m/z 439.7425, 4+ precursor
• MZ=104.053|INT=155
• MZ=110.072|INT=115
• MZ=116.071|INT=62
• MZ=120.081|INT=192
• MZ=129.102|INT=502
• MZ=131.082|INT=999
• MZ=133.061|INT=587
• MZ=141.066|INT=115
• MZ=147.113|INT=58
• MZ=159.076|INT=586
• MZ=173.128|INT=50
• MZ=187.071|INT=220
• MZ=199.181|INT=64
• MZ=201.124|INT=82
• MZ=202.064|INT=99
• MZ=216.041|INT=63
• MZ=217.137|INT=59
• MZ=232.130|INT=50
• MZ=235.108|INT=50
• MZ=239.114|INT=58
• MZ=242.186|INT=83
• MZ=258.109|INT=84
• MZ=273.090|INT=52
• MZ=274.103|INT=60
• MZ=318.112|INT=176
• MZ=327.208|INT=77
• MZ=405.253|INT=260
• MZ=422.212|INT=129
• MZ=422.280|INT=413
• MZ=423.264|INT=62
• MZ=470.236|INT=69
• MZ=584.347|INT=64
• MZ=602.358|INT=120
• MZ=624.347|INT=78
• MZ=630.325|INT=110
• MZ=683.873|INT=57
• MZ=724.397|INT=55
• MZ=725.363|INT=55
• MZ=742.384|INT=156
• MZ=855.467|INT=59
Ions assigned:
131.08: a2
133.06: y1
159.08: b2
187.07: internal AD
318.11: internal DAM
742.38: y7
104.05: imm M
110.07: imm H
141.07: b2-H2O
258.11: internal ADA
242.19: internal LK
201.12: internal TV
470.24: y4
584.35: y11++
274.10: b3
855.47: y8
239.11: internal HT
725.36: y7-NH3
173.13: internal TV-CO
232.13: y2
Proposed sequence: SADAMLKALLGSKHTVN
P(correct): 99%
Modifications: none | Precursor mass error: +3.4 ppm | Share of listed intensity explained: 60% | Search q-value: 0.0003 | Measured neutral mass: 1754.941 Da | Residues the ladder does not order: S1-A2, A4-L6, K7-L9, G11-K13, H14-T15

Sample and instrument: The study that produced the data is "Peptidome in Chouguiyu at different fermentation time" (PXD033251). Organism: Siniperca chuatsi. Enzyme field: none; sample not digested. Instrument and fragmentation method: Q Exactive HF, HCD.